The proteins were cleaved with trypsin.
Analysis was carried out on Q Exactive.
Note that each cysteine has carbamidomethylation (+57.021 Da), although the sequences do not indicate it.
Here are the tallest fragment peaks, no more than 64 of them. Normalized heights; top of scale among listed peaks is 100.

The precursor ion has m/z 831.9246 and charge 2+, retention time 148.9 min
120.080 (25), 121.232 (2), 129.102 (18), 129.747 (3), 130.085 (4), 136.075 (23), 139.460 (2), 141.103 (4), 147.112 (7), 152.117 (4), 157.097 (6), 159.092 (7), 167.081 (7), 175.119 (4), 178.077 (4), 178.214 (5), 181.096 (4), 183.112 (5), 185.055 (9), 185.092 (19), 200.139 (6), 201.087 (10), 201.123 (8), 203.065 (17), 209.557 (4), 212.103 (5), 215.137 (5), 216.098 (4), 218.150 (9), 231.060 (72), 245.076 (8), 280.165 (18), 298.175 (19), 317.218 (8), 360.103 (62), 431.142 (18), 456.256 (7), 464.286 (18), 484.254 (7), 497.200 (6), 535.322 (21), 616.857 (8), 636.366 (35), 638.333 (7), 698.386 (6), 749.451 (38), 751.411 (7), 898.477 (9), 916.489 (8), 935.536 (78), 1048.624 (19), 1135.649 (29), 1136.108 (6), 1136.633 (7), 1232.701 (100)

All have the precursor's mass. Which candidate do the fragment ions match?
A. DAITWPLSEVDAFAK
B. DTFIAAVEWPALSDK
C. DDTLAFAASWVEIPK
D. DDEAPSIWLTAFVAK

Answer: D
How many b and y ions does each candidate match? 2 for A, 1 for B, 2 for C and 15 for D.

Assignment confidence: almost certain, 99%
What each peak is:
* 147.112 = y1
* 218.150 = y2
* 317.218 = y3
* 464.286 = y4
* 535.322 = y5
* 636.366 = y6
* 749.451 = y7
* 935.536 = y8
* 1048.624 = y9
* 1135.649 = y10
* 1232.701 = y11
* 616.857 = y11^2
* 231.060 = b2
* 360.103 = b3
* 431.142 = b4
* 129.102 = y1-18
* 130.085 = y1-17
* 200.139 = y2-18
* 201.123 = y2-17
* 203.065 = a2
* 157.097 = internal PS-28
* 167.081 = internal PS-18
* 185.092 = internal PS
* 201.087 = internal EA
* 215.137 = internal LT
* 245.076 = internal DE
* 280.165 = internal PSI-18
* 298.175 = internal PSI
* 484.254 = internal PSIW
* 698.386 = internal PSIWLT
* 120.080 = Imm-F
* 159.092 = Imm-W